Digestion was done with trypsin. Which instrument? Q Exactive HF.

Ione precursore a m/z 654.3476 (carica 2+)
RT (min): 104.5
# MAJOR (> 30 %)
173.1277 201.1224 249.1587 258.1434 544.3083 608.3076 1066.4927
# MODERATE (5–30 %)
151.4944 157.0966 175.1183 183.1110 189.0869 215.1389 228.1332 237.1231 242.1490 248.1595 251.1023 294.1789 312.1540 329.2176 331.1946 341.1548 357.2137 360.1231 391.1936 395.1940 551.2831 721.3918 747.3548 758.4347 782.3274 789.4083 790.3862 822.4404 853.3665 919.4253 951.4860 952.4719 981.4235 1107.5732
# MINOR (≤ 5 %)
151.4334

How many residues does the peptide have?
Residues: 13.

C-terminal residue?
Lysine, i.e. K.

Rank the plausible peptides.
SLGVETLGGVM[+15.9949]TK, confident

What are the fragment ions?
| m/z | ion |
|---|---|
| 173.13 | a2+ |
| 258.14 | b3+ |
| 201.12 | b2+ |
| 608.31 | y6+ |
| 544.31 | y6-CH4SO+ |
| 395.19 | y3+ |
| 721.39 | y7+ |
| 951.49 | y9+ |
| 822.44 | y8+ |
| 1107.57 | y11+ |
| 329.22 | a4+ |
| 551.28 | y5+ |
| 157.10 | int GV |
| 357.21 | b4+ |
| 228.13 | int LGG |
| 215.14 | int TL |
| 248.16 | y2+ |
| 183.11 | b2-H2O+ |

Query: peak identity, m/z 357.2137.
That's b4+ at m/z 357.2137, in other words the first 4 residues (SLGV), charge 1+.